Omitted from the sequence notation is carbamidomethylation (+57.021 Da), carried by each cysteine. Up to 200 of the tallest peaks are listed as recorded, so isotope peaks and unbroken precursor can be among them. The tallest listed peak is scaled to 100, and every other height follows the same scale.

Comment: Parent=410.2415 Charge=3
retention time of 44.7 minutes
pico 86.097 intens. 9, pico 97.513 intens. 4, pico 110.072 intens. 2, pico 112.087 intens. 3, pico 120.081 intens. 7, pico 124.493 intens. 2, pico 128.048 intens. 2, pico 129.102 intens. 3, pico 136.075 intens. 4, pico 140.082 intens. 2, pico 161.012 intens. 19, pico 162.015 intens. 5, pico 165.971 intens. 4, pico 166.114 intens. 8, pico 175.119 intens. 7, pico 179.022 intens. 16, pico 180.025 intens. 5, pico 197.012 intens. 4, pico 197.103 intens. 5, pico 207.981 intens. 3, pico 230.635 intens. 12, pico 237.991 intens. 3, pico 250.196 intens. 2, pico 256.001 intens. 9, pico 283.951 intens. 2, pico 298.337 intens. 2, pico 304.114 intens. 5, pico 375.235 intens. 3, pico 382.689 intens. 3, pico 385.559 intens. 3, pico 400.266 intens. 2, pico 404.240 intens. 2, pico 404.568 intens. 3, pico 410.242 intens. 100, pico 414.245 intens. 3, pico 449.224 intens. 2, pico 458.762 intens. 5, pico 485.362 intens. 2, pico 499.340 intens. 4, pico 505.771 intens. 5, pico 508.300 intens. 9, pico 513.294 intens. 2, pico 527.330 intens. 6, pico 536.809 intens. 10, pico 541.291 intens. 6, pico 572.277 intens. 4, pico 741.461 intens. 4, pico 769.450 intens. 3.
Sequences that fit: {"GRVTLLEERR": 0.99}
Modified residues: none
Bond coverage: 7 of 9
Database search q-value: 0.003
Peaks accounted for: 86.097 [imm. L/I], 112.087 [imm. R-NH3], 166.114 [y2(2+)], 175.119 [y1], 197.103 [b2-NH3], 230.635 [y3(2+)], 404.240 [parent-H2O(3+)], 404.568 [parent-NH3(3+)], 410.242 [parent(3+)], 414.245 [b4], 458.762 [y7(2+)], 508.300 [y8(2+)], 527.330 [b5], 572.277 [y4-NH3], 741.461 [a7], 769.450 [b7]

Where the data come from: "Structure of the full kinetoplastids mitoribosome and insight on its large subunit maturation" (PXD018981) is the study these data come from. Organisms in this study: Leishmania tarentolae and Trypanosoma cruzi cruzi. Cleaved with trypsin. Data acquired on Q Exactive.